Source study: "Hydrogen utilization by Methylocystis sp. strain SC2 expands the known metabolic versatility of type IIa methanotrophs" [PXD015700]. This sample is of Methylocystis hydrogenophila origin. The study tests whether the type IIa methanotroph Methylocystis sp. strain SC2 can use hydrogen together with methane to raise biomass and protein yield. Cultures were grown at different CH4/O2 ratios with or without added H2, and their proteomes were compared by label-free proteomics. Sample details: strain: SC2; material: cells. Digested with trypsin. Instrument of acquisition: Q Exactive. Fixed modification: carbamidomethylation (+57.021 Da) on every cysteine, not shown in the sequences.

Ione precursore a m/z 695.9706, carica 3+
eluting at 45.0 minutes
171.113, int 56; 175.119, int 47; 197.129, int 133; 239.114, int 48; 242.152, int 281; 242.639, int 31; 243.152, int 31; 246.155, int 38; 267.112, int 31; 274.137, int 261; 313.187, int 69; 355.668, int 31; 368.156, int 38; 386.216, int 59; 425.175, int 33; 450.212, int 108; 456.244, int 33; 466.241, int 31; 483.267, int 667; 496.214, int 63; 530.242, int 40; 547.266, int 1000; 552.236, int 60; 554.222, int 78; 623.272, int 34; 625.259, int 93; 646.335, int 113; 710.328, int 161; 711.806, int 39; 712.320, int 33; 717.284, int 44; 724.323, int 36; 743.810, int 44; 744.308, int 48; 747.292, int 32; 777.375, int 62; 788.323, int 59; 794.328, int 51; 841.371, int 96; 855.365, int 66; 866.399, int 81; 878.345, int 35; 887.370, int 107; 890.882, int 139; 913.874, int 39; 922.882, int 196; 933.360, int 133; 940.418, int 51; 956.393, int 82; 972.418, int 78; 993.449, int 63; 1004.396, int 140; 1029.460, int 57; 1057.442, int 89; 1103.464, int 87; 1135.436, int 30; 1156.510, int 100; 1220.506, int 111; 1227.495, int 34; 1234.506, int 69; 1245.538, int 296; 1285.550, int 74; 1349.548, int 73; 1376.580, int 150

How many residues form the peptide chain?
19 residues long.

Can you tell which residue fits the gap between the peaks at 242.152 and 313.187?
A difference of 71.035 is observed; it matches alanine (A), residue mass 71.037.

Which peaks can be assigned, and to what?
171.11 int AV; 175.12 y1; 239.11 int TH; 242.15 b3; 246.16 y2; 274.14 y5(2+); 313.19 b4; 355.67 y6(2+); 368.16 int ETH; 386.22 y4-CH4SO; 425.18 int GETH; 450.21 y4; 483.27 y5-CH4SO; 530.24 y5-NH3; 547.27 y5; 623.27 b12(2+); 646.34 y6-CH4SO; 710.33 y6; 711.81 y12-CH4SO(2+); 743.81 y12(2+); 744.31 y12(2+) iso1; 777.38 y7-CH4SO; 794.33 y13(2+); 841.37 y7; 855.37 y15-CH4SO(2+); 866.40 b9; 887.37 y15(2+); 890.88 y16-CH4SO(2+); 913.87 y16-H2O(2+); 922.88 y16(2+); 940.42 y17-CH4SO(2+); 956.39 y8; 972.42 y17(2+); 993.45 y9-CH4SO; 1029.46 b10; 1057.44 y9; 1156.51 y10-CH4SO; 1220.51 y10; 1245.54 b12; 1285.55 y11-CH4SO; 1349.55 y11; 1376.58 b13

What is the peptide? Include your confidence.
AAVAGETHEYTDMYPGM[+15.9949]AR (0.99)

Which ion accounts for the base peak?
m/z 547.266: y5, the last 5 residues (PGMAR), charge 1+.

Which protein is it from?
Rubrerythrin (LMG27198_17310, A0A9W6LRX2, Methylocystis echinoides), residues 85 to 103; it is shared, with other genes numbering 1.

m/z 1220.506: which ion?
m/z 1220.506 is identified as y10, representing the last 10 residues (YTDMYPGMAR), charge 1+.